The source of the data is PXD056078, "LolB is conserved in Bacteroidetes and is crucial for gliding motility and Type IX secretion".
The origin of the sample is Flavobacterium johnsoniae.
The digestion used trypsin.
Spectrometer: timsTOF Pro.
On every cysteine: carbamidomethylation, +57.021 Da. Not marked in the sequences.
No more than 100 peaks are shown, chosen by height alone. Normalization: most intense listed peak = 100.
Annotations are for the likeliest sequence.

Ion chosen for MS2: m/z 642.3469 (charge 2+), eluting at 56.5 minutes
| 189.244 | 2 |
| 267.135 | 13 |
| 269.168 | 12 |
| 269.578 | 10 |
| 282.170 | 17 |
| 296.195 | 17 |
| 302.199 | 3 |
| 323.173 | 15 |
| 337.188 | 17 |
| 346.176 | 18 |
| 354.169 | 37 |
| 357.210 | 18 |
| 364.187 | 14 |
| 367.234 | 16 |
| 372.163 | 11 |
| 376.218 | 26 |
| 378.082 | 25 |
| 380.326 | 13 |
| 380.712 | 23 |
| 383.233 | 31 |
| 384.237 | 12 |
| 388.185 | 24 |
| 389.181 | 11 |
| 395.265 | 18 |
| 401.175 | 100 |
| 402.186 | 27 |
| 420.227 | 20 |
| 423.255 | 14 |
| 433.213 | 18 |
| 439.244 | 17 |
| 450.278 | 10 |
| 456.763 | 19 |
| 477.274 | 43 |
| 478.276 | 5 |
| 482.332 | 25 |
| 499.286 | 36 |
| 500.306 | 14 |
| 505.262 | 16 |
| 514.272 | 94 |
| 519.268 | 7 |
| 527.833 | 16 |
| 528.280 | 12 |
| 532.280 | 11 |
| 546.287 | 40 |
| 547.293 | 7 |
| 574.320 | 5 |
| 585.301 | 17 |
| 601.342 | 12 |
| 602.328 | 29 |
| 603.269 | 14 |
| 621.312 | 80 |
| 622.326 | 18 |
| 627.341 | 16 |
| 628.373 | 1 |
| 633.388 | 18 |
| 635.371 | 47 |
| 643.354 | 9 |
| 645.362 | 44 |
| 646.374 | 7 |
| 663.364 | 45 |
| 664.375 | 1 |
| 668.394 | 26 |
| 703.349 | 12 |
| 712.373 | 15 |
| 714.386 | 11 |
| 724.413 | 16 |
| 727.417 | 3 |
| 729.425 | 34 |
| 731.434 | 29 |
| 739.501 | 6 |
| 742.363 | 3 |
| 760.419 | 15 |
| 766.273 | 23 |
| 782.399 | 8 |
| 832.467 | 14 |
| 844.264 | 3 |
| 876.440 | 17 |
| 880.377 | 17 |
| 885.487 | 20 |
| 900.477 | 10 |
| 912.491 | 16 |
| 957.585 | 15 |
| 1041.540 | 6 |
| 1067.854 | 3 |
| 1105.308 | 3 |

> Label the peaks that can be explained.
267.135: y2, 296.195: int(VPV), 346.176: b3-H2O, 354.169: y3, 364.187: b3, 367.234: int(VPVA), 477.274: b4, 478.276: b4 M+1, 546.287: b5-H2O, 547.293: b5-H2O M+1, 621.312: y6, 645.362: b6-H2O, 663.364: b6, 760.419: b7

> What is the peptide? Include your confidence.
1. YSILSVPVASTF (very strong, 99%)